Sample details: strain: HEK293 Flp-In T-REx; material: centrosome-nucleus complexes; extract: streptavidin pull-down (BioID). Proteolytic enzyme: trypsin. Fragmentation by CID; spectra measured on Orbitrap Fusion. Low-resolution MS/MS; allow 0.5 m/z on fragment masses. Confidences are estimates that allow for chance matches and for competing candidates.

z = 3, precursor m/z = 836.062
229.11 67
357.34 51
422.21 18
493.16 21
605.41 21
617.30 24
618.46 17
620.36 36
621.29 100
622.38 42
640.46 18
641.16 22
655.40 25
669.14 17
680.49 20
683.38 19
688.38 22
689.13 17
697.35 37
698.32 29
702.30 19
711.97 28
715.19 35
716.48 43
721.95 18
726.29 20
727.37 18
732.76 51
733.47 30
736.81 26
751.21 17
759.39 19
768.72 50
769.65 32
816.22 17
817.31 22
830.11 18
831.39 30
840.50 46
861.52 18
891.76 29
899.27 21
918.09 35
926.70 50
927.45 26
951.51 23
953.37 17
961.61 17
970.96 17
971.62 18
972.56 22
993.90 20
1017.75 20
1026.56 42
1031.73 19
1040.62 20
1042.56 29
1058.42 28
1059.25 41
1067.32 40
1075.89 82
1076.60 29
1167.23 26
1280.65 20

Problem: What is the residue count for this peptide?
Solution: A total of 24 residues.

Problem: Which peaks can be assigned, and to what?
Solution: 229.11 (y2), 357.34 (y3), 655.40 (y6), 726.29 (y7), 840.50 (y8), 971.62 (y9), 1042.56 (y10), 993.90 (y19²⁺), 1058.42 (y20²⁺), 697.35 (b13²⁺), 732.76 (b14²⁺), 768.72 (b15²⁺), 926.70 (b18²⁺), 1075.89 (b21²⁺), 688.38 (b13-H2O²⁺), 759.39 (b15-H2O²⁺), 605.41 (b11²⁺ or y12-NH3²⁺), 641.16 (b12²⁺ or y13-NH3²⁺), 1280.65 (b12 or y13-NH3), 830.11 (p-H2O³⁺)

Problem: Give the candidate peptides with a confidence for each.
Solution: {"SSSEESDSDREALAAMNAAQVKPL": 0.99}

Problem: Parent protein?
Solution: Treacle protein (TCOF1, Q13428), residues 477 to 500.

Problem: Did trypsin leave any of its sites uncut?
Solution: Number missed: 1, directly after R10.